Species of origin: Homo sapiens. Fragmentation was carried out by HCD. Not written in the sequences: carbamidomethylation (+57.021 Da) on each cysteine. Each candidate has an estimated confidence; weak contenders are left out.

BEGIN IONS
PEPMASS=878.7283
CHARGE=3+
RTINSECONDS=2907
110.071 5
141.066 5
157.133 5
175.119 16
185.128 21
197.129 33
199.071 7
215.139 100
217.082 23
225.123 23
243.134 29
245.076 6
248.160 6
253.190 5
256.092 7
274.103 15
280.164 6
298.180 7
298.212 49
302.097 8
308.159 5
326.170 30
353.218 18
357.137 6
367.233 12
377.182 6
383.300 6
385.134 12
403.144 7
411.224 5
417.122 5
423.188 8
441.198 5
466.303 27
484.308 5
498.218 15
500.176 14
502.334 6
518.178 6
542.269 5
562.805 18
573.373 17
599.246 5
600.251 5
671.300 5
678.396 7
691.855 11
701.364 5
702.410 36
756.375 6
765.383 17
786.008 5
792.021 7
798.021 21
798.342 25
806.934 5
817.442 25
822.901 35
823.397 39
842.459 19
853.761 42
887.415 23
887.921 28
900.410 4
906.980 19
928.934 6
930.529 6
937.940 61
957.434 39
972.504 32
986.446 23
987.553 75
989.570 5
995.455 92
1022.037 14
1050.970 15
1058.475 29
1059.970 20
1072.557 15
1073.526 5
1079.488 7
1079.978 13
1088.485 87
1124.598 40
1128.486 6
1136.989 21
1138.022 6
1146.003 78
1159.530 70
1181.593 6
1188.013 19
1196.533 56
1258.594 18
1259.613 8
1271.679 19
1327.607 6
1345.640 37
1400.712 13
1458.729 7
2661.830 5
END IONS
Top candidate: ELTN(deam)GEDTEDEEFHGLDEATLLR 99%
Formula: C110H168N28O47
Precursor error: +0.5 ppm
Taxon: Homo sapiens
Assigned peaks:
m/z 175.119: y1+
m/z 502.334: y4+
m/z 573.373: y5+
m/z 702.410: y6+
m/z 817.442: y7+
m/z 930.529: y8+
m/z 987.553: y9+
m/z 1124.598: y10+
m/z 562.805: y10++
m/z 1271.679: y11+
m/z 1400.712: y12+
m/z 765.383: y13++
m/z 822.901: y14++
m/z 887.415: y15++
m/z 937.940: y16++
m/z 995.455: y17++
m/z 1059.970: y18++
m/z 1088.485: y19++
m/z 1146.003: y20++
m/z 1196.533: y21++
m/z 798.021: y21+++
m/z 243.134: b2+
m/z 691.855: y12-H2O++
m/z 756.375: y13-H2O++
m/z 928.934: y16-H2O++
m/z 986.446: y17-H2O++
m/z 1050.970: y18-H2O++
m/z 1079.488: y19-H2O++
m/z 1079.978: y19-NH3++
m/z 1136.989: y20-H2O++
m/z 1188.013: y21-NH3++
m/z 225.123: b2-H2O+
m/z 326.170: b3-H2O+
m/z 441.198: b4-H2O+
m/z 498.218: b5-H2O+
m/z 215.139: a2+
m/z 199.071: internal TN(deam)-H2O
m/z 217.082: internal TN(deam)
m/z 245.076: internal ED
m/z 256.092: internal TN(deam)G-H2O
m/z 274.103: internal TN(deam)G
m/z 302.097: internal N(deam)GE
m/z 403.144: internal TN(deam)GE
m/z 417.122: internal N(deam)GED
m/z 110.071: imm(H)
m/z 823.397: y14++ isotope
m/z 887.921: y15++ isotope